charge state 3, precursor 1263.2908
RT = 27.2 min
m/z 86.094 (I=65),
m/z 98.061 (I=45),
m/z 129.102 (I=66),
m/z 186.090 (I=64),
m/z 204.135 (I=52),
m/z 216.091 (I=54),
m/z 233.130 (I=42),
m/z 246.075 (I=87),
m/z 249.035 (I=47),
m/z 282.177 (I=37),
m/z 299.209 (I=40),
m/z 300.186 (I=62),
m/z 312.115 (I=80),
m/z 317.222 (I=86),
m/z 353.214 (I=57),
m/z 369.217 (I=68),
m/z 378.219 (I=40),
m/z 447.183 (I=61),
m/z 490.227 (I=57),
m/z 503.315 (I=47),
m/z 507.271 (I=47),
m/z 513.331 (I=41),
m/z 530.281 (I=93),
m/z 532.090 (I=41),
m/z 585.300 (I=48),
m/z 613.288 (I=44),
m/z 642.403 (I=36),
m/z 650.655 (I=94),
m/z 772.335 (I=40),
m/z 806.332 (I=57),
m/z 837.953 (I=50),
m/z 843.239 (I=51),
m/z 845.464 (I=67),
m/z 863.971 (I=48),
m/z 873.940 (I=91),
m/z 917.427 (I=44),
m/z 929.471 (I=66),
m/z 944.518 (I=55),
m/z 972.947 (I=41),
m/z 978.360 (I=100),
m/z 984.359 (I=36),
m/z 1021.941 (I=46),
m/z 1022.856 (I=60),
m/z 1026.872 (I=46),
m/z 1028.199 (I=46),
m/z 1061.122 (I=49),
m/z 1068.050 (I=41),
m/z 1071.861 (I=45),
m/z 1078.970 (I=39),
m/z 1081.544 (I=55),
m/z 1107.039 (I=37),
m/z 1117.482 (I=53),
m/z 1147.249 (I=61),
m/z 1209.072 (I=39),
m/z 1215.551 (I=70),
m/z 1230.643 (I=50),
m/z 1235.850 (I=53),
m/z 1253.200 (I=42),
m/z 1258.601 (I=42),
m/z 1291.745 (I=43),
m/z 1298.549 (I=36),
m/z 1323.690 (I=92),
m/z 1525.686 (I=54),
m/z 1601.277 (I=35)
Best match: M[+15.9949]IQTPDADLDVTNIIQAEEPAALATSAFDLNSVLGK
Assignment confidence: about even
Marked peaks: {"204.14": "y2", "317.22": "y3", "503.32": "y5", "845.46": "y8", "837.95": "y17++", "490.23": "b4", "1215.55": "b11", "129.10": "y1-H2O", "299.21": "y3-H2O", "233.13": "a2", "86.09": "L/I immonium"}

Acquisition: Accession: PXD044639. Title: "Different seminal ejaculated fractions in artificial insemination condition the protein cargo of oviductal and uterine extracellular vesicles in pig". Sample from Sus scrofa domesticus. Conditions of this sample: strain: Large White x Landrace crossbred sows; time: day 6 after onset of estrus or insemination; method: Agilent 6550 Q-TOF, reversed-phase C18, positive ESI, auto MS/MS. enzyme=trypsin. The fragments were produced by CID.